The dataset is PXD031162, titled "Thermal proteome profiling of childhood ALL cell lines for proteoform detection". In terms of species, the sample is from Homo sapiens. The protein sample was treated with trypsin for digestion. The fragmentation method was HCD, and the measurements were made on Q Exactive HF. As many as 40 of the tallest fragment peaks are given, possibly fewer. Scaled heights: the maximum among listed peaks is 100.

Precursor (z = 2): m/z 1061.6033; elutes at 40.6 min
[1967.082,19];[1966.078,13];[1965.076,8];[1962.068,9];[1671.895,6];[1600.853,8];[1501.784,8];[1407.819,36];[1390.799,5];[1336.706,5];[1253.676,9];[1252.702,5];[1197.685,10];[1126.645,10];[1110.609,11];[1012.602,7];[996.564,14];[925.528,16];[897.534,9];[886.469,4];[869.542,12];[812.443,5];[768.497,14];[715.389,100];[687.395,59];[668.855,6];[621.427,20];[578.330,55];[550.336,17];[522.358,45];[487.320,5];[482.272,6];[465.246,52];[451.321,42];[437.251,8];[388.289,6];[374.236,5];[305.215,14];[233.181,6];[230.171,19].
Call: (tmtpro)-C(cam)LHPLANE(me)TFVAK(tmtpro)
Confidence: very likely
Competing matches: none
Elemental formula: C84[13C]14H158N20[15N]4O25S | Calculated monoisotopic mass: 2121.1902 Da | Share of listed intensity explained: 85% | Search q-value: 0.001 | Species: Homo sapiens | Precursor neutral mass: 2121.192 Da
Ions assigned: 305.215 (intact tag) | 437.251 (a1) | 451.321 (y1) | 465.246 (b1) | 522.358 (y2) | 550.336 (a2) | 578.330 (b2) | 621.427 (y3) | 668.855 (b9-H2O++) | 687.395 (a3) | 715.389 (b3) | 768.497 (y4) | 812.443 (b4) | 869.542 (y5) | 897.534 (a5) | 925.528 (b5) | 996.564 (b6) | 1012.602 (y6) | 1110.609 (b7) | 1126.645 (y7) | 1197.685 (y8) | 1253.676 (b8) | 1336.706 (b9-H2O) | 1390.799 (y10-NH3) | 1407.819 (y10) | 1501.784 (b10) | 1600.853 (b11) | 1671.895 (b12)